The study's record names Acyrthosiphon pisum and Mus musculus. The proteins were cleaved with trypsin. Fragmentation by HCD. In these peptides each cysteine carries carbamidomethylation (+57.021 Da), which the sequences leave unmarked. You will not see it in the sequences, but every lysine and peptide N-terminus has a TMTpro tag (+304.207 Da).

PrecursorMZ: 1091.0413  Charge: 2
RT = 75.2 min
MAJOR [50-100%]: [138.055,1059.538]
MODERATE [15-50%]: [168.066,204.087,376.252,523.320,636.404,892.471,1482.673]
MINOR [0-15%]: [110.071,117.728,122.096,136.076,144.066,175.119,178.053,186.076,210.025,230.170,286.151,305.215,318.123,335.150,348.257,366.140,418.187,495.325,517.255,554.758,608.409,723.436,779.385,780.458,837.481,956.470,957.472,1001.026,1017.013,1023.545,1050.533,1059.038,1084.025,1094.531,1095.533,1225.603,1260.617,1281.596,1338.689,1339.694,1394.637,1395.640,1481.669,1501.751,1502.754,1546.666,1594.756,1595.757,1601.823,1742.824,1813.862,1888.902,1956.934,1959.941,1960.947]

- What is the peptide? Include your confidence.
  1. AFISGGGESDIYVVM[Oxidation]CR - 99%

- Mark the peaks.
  136.076 immonium Y, 175.119 y1, 305.215 intact tag, 318.123 y2-NH3, 335.150 y2, 348.257 a1, 376.252 b1, 418.187 y3-CH4SO, 495.325 a2, 517.255 y4-CH4SO, 523.320 b2, 608.409 a3, 636.404 b3, 723.436 b4, 779.385 y6-CH4SO, 780.458 b5, 837.481 b6, 892.471 y7-CH4SO, 956.470 y7, 957.472 y7 iso1, 1023.545 b8, 1059.038 prec-CH4SO++, 1094.531 y9-CH4SO, 1095.533 y9-CH4SO iso1, 1225.603 b10, 1338.689 b11, 1339.694 b11 iso1, 1394.637 y13-CH4SO, 1481.669 y14-CH4SO, 1501.751 b12, 1594.756 y15-CH4SO